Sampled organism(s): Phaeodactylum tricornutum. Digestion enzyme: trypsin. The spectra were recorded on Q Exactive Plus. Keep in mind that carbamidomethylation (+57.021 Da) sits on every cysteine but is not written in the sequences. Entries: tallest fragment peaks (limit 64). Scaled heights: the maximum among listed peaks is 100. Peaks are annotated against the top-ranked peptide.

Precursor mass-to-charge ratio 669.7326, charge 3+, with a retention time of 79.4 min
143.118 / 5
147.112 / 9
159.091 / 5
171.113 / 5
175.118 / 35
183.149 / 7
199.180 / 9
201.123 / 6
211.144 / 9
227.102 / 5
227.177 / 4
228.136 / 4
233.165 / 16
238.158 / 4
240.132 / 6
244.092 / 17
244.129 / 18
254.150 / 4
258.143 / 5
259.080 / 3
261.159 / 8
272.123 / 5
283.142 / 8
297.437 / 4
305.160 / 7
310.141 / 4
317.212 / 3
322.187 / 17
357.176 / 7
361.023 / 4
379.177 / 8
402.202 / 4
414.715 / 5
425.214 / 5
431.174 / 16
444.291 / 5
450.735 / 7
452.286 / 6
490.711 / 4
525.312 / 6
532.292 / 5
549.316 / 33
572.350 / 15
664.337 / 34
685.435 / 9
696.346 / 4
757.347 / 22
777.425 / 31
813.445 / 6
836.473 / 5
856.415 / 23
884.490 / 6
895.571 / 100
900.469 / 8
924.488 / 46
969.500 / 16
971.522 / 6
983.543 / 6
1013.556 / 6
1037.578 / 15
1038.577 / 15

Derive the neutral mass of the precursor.
The m/z less the proton mass (1.00728), all multiplied by 3, is 2006.176 Da.

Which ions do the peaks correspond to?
{"159.091": "W immonium", "175.118": "y1", "240.132": "b2-H2O", "258.143": "b2", "431.174": "int PWM(ox)", "444.291": "y4", "450.735": "b7^2", "452.286": "b4-H2O", "572.350": "y5", "685.435": "y6", "895.571": "y8", "900.469": "b7", "1013.556": "b8"}

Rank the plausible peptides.
EKIVPWM(ox)IVPLIQGVLR
Confidence in the match: confident

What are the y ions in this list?
y1, y4, y5, y6 and y8.